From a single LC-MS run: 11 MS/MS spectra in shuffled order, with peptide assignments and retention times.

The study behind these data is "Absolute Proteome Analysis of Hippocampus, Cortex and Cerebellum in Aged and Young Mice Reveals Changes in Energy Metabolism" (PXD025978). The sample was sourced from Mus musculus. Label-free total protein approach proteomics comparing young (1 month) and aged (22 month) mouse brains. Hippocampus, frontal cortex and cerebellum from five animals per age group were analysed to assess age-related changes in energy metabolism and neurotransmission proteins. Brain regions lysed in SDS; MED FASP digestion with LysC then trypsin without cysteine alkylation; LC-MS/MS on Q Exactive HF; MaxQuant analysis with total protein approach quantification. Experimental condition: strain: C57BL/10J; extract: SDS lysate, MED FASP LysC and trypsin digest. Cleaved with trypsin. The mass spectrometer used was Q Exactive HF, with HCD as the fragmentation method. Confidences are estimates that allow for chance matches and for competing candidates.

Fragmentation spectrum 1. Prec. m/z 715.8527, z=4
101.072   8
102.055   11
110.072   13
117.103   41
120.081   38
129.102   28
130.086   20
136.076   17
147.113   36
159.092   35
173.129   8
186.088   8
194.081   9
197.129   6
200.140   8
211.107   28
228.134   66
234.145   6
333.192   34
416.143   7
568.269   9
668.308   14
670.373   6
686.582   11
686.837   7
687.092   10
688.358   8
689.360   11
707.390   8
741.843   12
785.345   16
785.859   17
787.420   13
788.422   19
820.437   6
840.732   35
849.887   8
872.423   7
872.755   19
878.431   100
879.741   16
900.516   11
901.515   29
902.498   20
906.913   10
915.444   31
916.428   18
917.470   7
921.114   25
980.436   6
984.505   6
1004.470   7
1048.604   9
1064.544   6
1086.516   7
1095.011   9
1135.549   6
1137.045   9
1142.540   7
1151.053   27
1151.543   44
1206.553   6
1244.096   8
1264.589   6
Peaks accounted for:
147.113	y1 +K
333.192	y2 +W
1135.549	y9
568.269	y9++
1264.589	y10 +E
668.308	y11++ +A
741.843	y12++ +F
785.345	y13++ +S
849.887	y14++ +E
906.913	y15++ +N
980.436	y16++ +F
840.732	y20+++
878.431	y21+++ +L
921.114	y22+++ +Q
228.134	b2 +VQ
901.515	b7
1048.604	b8 +F
129.102	y1-H2O
130.086	y1-NH3
872.423	y7-H2O
211.107	b2-NH3
200.140	a2
101.072	Q immonium
102.055	E immonium
120.081	F immonium
136.076	Y immonium
159.092	W immonium
Best match: VQLYRIQFNESFAEMNRGTNEWK
Estimated probability: 0.99
Other possibilities: n/a
Eluted at 85.8 min

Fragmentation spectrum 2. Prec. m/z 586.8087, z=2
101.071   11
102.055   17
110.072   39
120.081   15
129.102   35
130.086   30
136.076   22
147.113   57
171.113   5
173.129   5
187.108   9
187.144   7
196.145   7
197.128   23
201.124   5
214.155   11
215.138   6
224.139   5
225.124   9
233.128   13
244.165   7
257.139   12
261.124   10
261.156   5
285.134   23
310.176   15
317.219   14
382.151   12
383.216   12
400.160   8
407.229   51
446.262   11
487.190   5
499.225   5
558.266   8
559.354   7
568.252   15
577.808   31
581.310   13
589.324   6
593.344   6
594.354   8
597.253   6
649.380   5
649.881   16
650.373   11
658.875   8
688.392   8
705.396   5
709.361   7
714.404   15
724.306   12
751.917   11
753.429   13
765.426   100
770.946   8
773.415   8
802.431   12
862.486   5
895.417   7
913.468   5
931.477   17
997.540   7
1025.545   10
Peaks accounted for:
147.113	y1 +K
317.219	y3 +GL
446.262	y4 +E
688.392	y6 +EL
802.431	y7 +N
931.477	y8 +E
129.102	y1-H2O
130.086	y1-NH3
913.468	y8-H2O
224.139	b2-H2O
225.124	b2-NH3
597.253	b5-NH3
895.417	b8-H2O
101.071	a1
214.155	a2
577.808	prec-H2O++
102.055	E immonium
Best match: QLENELEGLK
Estimated probability: 0.90
Other possibilities: n/a
Eluted at 60.9 min

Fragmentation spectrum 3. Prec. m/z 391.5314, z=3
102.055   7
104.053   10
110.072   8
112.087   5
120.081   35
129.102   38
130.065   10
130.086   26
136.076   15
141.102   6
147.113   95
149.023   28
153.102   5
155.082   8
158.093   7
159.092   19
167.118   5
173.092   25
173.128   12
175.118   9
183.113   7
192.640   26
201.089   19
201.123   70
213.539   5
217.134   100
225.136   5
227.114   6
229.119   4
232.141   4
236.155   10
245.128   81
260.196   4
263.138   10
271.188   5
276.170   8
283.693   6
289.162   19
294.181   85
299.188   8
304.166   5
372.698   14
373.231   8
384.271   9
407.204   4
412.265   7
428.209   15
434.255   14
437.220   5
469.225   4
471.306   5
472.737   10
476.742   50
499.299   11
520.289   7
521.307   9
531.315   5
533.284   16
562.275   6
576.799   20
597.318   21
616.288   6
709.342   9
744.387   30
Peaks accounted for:
147.113	y1 +K
434.255	y3 +MR
597.318	y4 +Y
744.387	y5 +F
372.698	y5++
437.220	y6++ +E
472.737	y7++ +A
229.119	b2 +DL
129.102	y1-H2O
130.086	y1-NH3
428.209	y6-H2O++
201.123	a2
102.055	E immonium
104.053	M immonium
112.087	R-NH3 immonium
120.081	F immonium
136.076	Y immonium
Best match: DLAEFYMRK
Estimated probability: 0.99
Other possibilities: n/a
Eluted at 62.7 min

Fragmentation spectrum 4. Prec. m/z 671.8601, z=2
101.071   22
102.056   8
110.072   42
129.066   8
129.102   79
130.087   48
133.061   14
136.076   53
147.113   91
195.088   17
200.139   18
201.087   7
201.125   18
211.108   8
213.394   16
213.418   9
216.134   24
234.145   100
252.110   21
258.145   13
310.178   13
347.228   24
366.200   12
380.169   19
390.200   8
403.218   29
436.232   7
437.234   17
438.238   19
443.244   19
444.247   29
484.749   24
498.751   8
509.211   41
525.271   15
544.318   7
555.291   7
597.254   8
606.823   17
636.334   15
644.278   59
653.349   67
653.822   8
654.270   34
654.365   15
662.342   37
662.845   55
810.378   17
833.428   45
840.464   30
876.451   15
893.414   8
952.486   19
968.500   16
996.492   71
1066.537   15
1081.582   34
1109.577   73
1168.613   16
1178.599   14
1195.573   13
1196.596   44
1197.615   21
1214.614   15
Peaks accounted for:
147.113	y1 +K
234.145	y2 +S
347.228	y3 +L
129.066	b2 +AG
833.428	b8
996.492	b9 +Y
498.751	b9++
1109.577	b10 +L
555.291	b10++
129.102	y1-H2O
130.087	y1-NH3
216.134	y2-H2O
1178.599	b11-H2O
101.071	a2
968.500	a9
1081.582	a10
201.125	LS internal
258.145	SGL internal
136.076	Y immonium
Best match: AGSGLRQYYLSK
Estimated probability: 0.99
Other possibilities: n/a
Eluted at 42.2 min

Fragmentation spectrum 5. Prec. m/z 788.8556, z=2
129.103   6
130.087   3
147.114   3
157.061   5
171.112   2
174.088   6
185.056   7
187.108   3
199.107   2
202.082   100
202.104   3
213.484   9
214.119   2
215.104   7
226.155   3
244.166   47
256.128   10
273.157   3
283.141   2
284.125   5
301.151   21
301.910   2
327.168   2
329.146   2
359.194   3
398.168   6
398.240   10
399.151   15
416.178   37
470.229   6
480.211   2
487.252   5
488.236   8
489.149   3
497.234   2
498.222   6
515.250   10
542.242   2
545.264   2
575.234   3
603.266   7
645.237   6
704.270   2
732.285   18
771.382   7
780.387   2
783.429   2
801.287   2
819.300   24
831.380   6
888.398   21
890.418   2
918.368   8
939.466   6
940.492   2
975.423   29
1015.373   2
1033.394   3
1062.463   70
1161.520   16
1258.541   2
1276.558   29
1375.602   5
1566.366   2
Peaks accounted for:
147.114	y1 +K
244.166	y2 +P
359.194	y3 +D
488.236	y4 +E
603.266	y5 +D
831.380	y7 +VE
888.398	y8 +G
975.423	y9 +S
1062.463	y10 +S
1161.520	y11 +V
1276.558	y12 +D
202.082	b2 +SN
301.151	b3 +V
416.178	b4 +D
515.250	b5 +V
129.103	y1-H2O
130.087	y1-NH3
226.155	y2-H2O
470.229	y4-H2O
1258.541	y12-H2O
185.056	b2-NH3
283.141	b3-H2O
284.125	b3-NH3
398.168	b4-H2O
399.151	b4-NH3
497.234	b5-H2O
498.222	b5-NH3
174.088	a2
273.157	a3
487.252	a5
187.108	VS internal
214.119	NV internal
215.104	VD internal
329.146	NVD internal
489.149	EDED internal
Best match: SNVDVSSGVEDEDPK
Estimated probability: 0.99
Other possibilities: n/a
Eluted at 39.7 min

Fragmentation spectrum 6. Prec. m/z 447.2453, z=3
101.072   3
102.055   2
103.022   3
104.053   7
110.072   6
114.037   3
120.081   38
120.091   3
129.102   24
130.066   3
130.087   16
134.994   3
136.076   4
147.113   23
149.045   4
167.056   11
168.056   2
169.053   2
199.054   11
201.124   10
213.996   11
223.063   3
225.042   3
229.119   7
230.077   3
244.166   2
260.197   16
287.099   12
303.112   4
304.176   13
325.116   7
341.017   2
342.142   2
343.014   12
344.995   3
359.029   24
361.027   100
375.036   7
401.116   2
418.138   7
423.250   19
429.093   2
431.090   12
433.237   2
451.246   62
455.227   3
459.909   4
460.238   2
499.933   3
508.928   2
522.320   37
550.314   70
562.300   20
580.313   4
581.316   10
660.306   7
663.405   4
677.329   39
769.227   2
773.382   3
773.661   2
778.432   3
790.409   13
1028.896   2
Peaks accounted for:
147.113	y1 +K
260.197	y2 +L
562.300	y5 +NGM
677.329	y6 +D
790.409	y7 +L
304.176	b2 +RF
451.246	b3 +F
550.314	b4 +V
663.405	b5 +L
778.432	b6 +D
129.102	y1-H2O
130.087	y1-NH3
660.306	y6-NH3
773.382	y7-NH3
433.237	b3-H2O
423.250	a3
522.320	a4
201.124	LD-CO internal
229.119	LD internal
230.077	DN internal
287.099	DNG internal
303.112	NGM internal
418.138	DNGM internal
104.053	M immonium
120.081	F immonium
Best match: RFFVLDNGMLK
Estimated probability: 0.99
Other possibilities: n/a
Eluted at 82.4 min

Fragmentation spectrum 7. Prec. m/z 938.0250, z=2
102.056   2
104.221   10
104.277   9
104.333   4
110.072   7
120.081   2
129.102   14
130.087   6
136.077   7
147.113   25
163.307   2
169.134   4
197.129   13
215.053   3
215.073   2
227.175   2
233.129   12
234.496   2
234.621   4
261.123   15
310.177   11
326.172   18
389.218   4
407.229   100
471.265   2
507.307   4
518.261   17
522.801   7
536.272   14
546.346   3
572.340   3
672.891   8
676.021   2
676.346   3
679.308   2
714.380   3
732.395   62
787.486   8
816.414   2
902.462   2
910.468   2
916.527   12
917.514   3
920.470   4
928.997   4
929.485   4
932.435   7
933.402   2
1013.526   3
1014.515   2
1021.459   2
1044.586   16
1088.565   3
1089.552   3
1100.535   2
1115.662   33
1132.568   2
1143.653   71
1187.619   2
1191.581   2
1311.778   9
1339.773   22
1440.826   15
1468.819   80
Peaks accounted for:
147.113	y1 +K
310.177	y2 +Y
407.229	y3 +P
536.272	y4 +E
732.395	y6 +PV
1088.565	y9 +EQV
227.175	b2 +IL
546.346	b4 +YR
787.486	b7 +AAV
916.527	b8 +E
1044.586	b9 +Q
522.801	b9++
1143.653	b10 +V
1339.773	b12 +PV
1468.819	b13 +E
129.102	y1-H2O
130.087	y1-NH3
389.218	y3-H2O
518.261	y4-H2O
714.380	y6-H2O
1115.662	a10
1311.778	a12
1440.826	a13
169.134	VP-CO internal
197.129	VP internal
233.129	PY-CO internal
261.123	PY internal
326.172	PVE internal
102.056	E immonium
136.077	Y immonium
Best match: ILYRAAVEQVPVEPYK
Estimated probability: 0.99
Other possibilities: n/a
Eluted at 69.4 min

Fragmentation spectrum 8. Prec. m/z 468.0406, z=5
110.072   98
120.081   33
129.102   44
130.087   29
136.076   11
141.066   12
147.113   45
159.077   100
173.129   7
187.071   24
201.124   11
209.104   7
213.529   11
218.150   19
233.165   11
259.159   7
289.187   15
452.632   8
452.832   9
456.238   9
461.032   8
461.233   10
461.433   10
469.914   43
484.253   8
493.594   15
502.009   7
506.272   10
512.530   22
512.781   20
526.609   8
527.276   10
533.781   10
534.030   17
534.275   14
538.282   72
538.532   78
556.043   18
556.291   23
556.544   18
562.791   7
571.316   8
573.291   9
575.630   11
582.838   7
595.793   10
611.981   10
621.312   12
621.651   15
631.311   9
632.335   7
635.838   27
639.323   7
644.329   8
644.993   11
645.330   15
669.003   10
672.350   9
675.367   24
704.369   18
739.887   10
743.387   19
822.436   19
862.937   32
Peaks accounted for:
147.113	y1 +K
218.150	y2 +A
289.187	y3 +A
571.316	y10++
635.838	y11++ +E
704.369	y12++ +H
469.914	y12+++
739.887	y13++ +A
493.594	y13+++
187.071	b2 +DA
129.102	y1-H2O
130.087	y1-NH3
201.124	y2-NH3
556.291	y5-NH3
159.077	a2
209.104	AH internal
110.072	H immonium
120.081	F immonium
Best match: DACLREAVAHENNRALFHAAK
Estimated probability: 0.99
Other possibilities: n/a
Eluted at 46.5 min

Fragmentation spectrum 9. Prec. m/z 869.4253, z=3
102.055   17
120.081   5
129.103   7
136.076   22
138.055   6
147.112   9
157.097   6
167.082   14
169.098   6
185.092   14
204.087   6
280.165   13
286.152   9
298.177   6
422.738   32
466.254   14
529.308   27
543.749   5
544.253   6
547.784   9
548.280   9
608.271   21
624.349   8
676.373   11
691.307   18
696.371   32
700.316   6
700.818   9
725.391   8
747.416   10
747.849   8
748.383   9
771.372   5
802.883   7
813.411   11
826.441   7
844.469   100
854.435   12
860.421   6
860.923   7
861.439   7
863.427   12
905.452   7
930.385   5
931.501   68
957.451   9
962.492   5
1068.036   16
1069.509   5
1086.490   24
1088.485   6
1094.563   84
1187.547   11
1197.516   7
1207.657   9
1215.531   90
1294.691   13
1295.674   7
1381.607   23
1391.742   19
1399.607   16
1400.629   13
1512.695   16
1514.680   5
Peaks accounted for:
147.112	y1 +K
529.308	y4 +PRE
676.373	y5 +F
747.416	y6 +A
844.469	y7 +P
422.738	y7++
931.501	y8 +S
466.254	y8++
1094.563	y9 +Y
547.784	y9++
1207.657	y10 +I
1294.691	y11 +S
1391.742	y12 +P
696.371	y12++
286.152	b2 +ER
624.349	b5 +PQL
725.391	b6 +T
854.435	b7 +E
957.451	b8 +C
1086.490	b9 +E
543.749	b9++
1215.531	b10 +E
608.271	b10++
1399.607	b12 +PS
700.316	b12++
1512.695	b13 +I
129.103	y1-H2O
1197.516	b10-H2O
1381.607	b12-H2O
691.307	b12-H2O++
747.849	b13-H2O++
102.055	a1
826.441	a7
863.427	prec-H2O+++
157.097	PS-CO internal
167.082	PS-H2O internal
169.098	PA internal
185.092	PS internal
280.165	PSI-H2O internal
298.177	PSI internal
120.081	F immonium
136.076	Y immonium
544.253	b9++ isotope
700.818	b12++ isotope
Best match: ERPQLTECEEPSIYSPAFPREK
Estimated probability: 0.99
Other possibilities: n/a
Eluted at 70.5 min

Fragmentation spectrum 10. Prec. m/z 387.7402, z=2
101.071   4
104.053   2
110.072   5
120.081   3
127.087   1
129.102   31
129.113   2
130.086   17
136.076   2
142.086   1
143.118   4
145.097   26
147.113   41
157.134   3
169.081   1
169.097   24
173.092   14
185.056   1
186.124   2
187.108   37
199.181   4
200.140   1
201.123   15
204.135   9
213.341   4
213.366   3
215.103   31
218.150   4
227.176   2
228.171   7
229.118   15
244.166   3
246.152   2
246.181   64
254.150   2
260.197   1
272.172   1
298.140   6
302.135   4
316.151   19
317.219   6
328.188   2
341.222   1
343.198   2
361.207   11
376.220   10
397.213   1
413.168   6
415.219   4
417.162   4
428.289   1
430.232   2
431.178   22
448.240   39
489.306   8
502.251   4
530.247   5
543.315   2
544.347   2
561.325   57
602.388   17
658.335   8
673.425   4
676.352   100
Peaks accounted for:
147.113	y1 +K
218.150	y2 +A
376.220	y4 +SA
489.306	y5 +L
602.388	y6 +L
673.425	y7 +A
173.092	b2 +TA
129.102	y1-H2O
130.086	y1-NH3
200.140	y2-H2O
201.123	y2-NH3
145.097	a2
343.198	LSAA internal
Best match: TALLSAAK
Estimated probability: 0.99
Other possibilities: n/a
Eluted at 37.5 min

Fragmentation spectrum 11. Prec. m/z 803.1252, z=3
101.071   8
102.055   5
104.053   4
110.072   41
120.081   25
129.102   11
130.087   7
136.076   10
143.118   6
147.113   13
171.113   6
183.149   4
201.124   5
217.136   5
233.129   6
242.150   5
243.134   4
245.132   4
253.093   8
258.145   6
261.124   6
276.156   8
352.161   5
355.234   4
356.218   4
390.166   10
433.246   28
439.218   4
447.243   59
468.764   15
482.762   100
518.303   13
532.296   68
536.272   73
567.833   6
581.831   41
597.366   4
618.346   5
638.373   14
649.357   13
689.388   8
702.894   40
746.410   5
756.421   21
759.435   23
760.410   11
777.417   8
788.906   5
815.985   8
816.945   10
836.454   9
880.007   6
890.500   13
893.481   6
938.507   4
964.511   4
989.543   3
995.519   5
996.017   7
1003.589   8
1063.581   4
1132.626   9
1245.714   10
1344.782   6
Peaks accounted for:
147.113	y1 +K
276.156	y2 +E
439.218	y3 +Y
536.272	y4 +P
649.357	y5 +I
777.417	y6 +Q
890.500	y7 +L
1003.589	y8 +L
1132.626	y9 +E
1245.714	y10 +L
1344.782	y11 +V
756.421	b7
893.481	b8 +H
447.243	b8++
964.511	b9 +A
482.762	b9++
1063.581	b10 +V
532.296	b10++
581.831	b11++ +V
638.373	b12++ +L
702.894	b13++ +E
759.435	b14++ +L
815.985	b15++ +L
880.007	b16++ +Q
129.102	y1-H2O
130.087	y1-NH3
258.145	y2-H2O
143.118	AV-CO internal
171.113	AV internal
233.129	PY-CO internal
242.150	LQ internal
243.134	LE internal
261.124	PY internal
355.234	LLQ internal
356.218	LEL internal
390.166	PYE internal
101.071	Q immonium
102.055	E immonium
104.053	M immonium
110.072	H immonium
136.076	Y immonium
Best match: LLRNMGAHAVVLELLQIPYEK
Estimated probability: 0.99
Other possibilities: n/a
Eluted at 104.2 min